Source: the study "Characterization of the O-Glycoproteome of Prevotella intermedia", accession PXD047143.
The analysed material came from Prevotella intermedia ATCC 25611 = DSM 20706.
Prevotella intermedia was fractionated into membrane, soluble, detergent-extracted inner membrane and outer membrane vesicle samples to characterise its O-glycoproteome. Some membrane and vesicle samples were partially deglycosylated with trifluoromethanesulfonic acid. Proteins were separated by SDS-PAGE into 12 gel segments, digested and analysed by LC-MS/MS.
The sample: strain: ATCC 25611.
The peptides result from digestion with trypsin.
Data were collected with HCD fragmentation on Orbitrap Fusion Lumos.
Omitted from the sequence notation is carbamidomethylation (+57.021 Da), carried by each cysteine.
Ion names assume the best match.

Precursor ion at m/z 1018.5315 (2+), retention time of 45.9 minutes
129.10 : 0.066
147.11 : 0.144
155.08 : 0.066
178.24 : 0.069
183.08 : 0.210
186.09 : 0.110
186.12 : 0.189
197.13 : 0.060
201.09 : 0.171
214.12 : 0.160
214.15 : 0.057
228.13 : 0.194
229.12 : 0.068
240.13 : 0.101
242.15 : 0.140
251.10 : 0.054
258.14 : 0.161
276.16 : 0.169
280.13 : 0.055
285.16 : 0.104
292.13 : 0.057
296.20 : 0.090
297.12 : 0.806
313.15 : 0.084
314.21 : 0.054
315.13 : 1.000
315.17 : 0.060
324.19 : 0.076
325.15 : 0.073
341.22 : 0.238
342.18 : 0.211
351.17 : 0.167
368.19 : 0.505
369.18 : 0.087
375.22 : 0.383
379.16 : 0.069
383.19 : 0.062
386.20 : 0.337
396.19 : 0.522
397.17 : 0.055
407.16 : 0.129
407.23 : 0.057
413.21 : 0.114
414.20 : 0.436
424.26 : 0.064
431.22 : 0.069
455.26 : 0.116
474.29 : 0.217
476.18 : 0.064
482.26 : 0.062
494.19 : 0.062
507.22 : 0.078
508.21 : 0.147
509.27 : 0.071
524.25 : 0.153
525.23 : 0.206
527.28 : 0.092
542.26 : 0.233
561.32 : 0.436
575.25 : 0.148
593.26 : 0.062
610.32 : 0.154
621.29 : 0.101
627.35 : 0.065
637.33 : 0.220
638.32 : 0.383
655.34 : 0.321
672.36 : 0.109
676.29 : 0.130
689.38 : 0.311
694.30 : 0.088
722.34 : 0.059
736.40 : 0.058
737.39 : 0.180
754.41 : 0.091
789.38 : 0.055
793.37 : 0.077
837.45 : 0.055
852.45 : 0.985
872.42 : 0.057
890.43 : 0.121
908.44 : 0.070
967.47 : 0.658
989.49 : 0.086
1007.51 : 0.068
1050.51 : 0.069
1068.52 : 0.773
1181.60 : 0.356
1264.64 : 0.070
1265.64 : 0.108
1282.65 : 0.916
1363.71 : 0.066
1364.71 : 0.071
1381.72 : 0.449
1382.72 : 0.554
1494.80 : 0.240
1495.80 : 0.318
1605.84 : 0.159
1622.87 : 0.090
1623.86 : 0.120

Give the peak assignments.
- y1, 147.11
- y2, 276.16
- y3, 375.22
- y4, 474.29
- y5, 561.32
- y6, 689.38
- y7, 852.45
- y8, 967.47
- y9, 1068.52
- y10, 1181.60
- y11, 1282.65
- y12, 1381.72
- y13, 1494.80
- y14, 1622.87
- b2, 201.09
- b3, 315.13
- b4, 414.20
- b5, 542.26
- b6, 655.34
- b7, 754.41
- y1-18, 129.10
- y2-18, 258.14
- y6-17, 672.36
- y9-18, 1050.51
- y11-18, 1264.64
- y12-18, 1363.71
- y14-17, 1605.84
- b2-18, 183.08
- b3-18, 297.12
- b4-18, 396.19
- b4-17, 397.17
- b5-18, 524.25
- b5-17, 525.23
- b6-18, 637.33
- b6-17, 638.32
- b7-18, 736.40
- b7-17, 737.39
- b8-18, 837.45
- a4, 386.20
- a6, 627.35
- internal-AN, 186.09
- internal-NV-28, 186.12
- internal-NV, 214.12
- internal-QL-28, 214.15
- internal-VQ, 228.13
- internal-VE, 229.12
- internal-QL, 242.15
- internal-ANV, 285.16
- internal-YQ, 292.13
- internal-LVT-18, 296.20
- internal-LVT, 314.21
- internal-QSV, 315.17
- internal-VQL, 341.22
- internal-NVQ, 342.18
- internal-YQS, 379.16
- internal-DYQ, 407.16
- internal-ANVQ, 413.21
- internal-NVQL, 455.26
- internal-DYQS, 494.19
- internal-TDYQ, 508.21
- y11-18 isotope, 1265.64
- y12-18 isotope, 1364.71
- y12 isotope, 1382.72
- y13 isotope, 1495.80
- y14 isotope, 1623.86

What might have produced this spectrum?
  EANVQLVTLTDYQSVVEK [99%]

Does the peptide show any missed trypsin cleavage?
No site was missed.

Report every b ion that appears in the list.
b2, b3, b4, b5, b6 and b7.